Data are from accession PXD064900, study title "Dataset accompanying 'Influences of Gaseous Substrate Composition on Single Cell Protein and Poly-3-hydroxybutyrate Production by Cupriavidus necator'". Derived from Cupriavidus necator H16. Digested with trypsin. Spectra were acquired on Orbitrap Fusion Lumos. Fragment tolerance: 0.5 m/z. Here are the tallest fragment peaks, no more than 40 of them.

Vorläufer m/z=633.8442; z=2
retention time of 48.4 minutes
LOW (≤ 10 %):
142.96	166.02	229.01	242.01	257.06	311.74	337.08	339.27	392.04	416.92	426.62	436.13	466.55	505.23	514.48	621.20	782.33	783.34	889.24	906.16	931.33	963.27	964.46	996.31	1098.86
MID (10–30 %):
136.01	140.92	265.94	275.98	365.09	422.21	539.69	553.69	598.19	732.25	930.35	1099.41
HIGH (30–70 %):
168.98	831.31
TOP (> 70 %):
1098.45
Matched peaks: 732.25 y6, 831.31 y7 +V, 930.35 y8 +V, 1098.45 y10 +PA, 598.19 y11^2 +P, 168.98 b2 +AP, 265.94 b3 +P, 337.08 b4 +A, 436.13 b5 +V, 964.46 b10, 140.92 a2, 931.33 y8+i
Best hit: APPAVVAQETQR
Confidence: 99%
Intensity explained: 55%
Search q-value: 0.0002
Protein's organism: Cupriavidus necator
Neutral mass: 1265.674 Da
Stretches of unproven order: A7-T10, Q11-R12